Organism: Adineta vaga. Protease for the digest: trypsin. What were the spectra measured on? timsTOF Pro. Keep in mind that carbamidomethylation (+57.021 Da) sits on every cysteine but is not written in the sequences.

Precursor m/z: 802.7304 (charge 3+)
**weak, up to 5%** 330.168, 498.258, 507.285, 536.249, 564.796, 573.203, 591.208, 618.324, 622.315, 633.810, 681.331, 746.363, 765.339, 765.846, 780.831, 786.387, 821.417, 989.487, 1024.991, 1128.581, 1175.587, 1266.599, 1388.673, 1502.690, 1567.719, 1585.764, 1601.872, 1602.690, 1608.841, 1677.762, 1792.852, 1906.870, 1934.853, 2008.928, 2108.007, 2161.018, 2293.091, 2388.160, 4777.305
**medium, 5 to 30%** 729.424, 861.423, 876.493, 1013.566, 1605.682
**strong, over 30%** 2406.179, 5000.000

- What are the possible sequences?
  1. LGQVTDRTEYDDHFEQLLAR | high

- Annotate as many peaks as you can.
  y8++ 507.285 | y9++ 564.796 | y10++ 622.315 | y6 729.424 | b13++ 765.846 | y7 876.493 | y8 1013.566 | y9 1128.581 | y11-H2O 1388.673 | b14 1677.762 | y14 1792.852 | a16 1906.870 | b16 1934.853 | y16 2008.928 | y17 2108.007 | b18 2161.018 | y19 2293.091 | p 2406.179

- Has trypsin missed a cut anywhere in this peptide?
  Yes, 1: after R7.